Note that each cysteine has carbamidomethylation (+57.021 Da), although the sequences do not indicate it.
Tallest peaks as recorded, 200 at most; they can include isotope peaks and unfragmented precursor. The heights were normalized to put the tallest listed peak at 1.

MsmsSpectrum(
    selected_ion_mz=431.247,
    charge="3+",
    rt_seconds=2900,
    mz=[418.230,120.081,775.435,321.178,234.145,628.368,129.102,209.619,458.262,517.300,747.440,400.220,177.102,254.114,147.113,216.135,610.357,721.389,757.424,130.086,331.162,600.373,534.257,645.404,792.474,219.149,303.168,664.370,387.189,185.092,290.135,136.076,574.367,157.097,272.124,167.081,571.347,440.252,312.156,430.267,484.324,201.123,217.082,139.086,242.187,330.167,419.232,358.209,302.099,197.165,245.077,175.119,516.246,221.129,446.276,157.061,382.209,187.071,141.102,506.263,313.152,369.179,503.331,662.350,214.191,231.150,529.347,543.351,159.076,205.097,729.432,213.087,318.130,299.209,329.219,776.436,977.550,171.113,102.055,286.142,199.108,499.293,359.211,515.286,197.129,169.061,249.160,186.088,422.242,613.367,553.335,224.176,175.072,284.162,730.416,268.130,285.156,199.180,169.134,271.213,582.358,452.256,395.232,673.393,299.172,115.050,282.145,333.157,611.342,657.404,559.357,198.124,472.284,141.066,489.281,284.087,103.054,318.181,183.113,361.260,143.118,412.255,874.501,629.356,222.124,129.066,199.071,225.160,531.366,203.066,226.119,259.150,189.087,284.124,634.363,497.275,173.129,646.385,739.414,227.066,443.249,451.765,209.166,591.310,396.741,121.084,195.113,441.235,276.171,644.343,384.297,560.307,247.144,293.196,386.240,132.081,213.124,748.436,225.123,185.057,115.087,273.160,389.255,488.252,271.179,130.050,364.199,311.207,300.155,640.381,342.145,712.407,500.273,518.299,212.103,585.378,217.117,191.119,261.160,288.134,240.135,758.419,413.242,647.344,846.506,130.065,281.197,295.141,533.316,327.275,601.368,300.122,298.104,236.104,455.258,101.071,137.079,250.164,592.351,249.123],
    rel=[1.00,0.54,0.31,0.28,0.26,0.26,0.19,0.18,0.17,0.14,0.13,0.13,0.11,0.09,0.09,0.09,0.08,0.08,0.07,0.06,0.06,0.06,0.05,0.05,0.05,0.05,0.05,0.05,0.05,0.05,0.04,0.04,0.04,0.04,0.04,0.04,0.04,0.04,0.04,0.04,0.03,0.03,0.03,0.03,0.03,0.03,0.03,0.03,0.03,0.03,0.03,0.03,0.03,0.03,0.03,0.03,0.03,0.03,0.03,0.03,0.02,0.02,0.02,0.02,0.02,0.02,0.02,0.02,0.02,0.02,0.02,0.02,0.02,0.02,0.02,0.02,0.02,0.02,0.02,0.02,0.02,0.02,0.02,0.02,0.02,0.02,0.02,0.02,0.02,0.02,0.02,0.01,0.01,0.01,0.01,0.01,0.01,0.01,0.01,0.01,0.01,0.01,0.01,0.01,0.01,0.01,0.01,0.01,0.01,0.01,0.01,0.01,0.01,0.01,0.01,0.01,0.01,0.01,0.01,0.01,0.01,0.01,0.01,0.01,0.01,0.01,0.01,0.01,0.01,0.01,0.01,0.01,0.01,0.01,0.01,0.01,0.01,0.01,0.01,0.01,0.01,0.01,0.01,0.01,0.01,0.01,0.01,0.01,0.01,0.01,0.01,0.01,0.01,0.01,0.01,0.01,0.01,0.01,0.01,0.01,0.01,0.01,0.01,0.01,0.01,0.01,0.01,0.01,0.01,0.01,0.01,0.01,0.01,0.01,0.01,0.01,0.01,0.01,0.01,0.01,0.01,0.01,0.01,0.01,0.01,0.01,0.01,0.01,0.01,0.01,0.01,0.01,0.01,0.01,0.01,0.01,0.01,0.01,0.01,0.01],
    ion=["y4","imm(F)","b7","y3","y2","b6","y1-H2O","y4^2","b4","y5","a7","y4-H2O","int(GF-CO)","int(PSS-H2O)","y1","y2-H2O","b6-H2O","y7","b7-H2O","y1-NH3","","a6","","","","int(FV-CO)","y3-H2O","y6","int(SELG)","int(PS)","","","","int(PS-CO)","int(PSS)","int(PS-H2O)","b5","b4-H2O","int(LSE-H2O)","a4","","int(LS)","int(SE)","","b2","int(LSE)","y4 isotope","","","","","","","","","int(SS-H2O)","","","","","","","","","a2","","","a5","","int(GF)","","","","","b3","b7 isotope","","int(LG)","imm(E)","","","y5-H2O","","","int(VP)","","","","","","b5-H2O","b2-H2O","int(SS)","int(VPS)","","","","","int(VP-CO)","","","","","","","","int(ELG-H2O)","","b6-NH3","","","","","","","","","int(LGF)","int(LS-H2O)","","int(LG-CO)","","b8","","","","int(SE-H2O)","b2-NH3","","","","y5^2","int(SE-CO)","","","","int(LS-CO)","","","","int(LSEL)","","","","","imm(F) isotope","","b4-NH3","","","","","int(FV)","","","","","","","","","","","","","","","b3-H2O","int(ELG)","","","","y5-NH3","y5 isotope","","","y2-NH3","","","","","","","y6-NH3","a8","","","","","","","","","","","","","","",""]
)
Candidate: KLSELGFVPSSK
Reliability: 0.99
Matched intensity: 73% | Bonds covered: 10 of 11 | From protein: L-ascorbate peroxidase (KIW84_073920, A0A9D4ZZP7) | Residues: 276-287 | Neutral mass: 1290.719 Da | Order not fixed by the main ion series: K1-L2

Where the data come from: The sample was sourced from Lathyrus oleraceus. Experimental condition: material: chloroplast membrane fraction; extract: sucrose gradient membrane fraction, in-gel tryptic digest. Proteins were cut into peptides with trypsin. Instrument: Orbitrap Eclipse.